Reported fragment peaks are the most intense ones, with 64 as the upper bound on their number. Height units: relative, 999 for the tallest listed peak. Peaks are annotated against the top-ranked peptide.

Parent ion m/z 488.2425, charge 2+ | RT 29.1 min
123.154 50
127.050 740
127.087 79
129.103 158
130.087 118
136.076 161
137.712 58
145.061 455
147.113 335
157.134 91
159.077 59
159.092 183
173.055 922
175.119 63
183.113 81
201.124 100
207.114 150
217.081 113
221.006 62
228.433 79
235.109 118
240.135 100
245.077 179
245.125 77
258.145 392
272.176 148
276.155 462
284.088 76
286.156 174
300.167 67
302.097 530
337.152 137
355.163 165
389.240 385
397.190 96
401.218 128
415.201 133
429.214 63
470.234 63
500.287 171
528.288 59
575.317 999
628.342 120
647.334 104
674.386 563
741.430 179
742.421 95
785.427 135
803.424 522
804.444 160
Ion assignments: y1 at 147.113 | y2 at 276.155 | y3 at 389.240 | y4 at 575.317 | y5 at 674.386 | y6 at 803.424 | b2 at 173.055 | b3 at 302.097 | y1-H2O at 129.103 | y1-NH3 at 130.087 | y2-H2O at 258.145 | b3-H2O at 284.088 | a2 at 145.061 | int. DE-CO at 217.081 | int. DE at 245.077 | int. VW at 286.156 | int. WIE at 429.214 | immonium W at 159.092
Proposed peptides:
* GDEVWIEK - secure, 99%
Modified residues: none | Molecular formula: C44H66N10O15 | Precursor mass error: -0.5 ppm | Share of listed intensity explained: 62% | Taxon: Rattus norvegicus | Neutral mass: 974.470 Da | Order not fixed by the main ion series: G1-D2

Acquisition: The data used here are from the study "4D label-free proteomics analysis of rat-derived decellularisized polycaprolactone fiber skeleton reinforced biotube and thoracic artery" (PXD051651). The sample derives from Rattus norvegicus. Conditions of this sample: material: decellularized polycaprolactone fiber reinforced biotube. Peptides were generated by digestion with trypsin. Spectra from Orbitrap Fusion, fragmentation method HCD.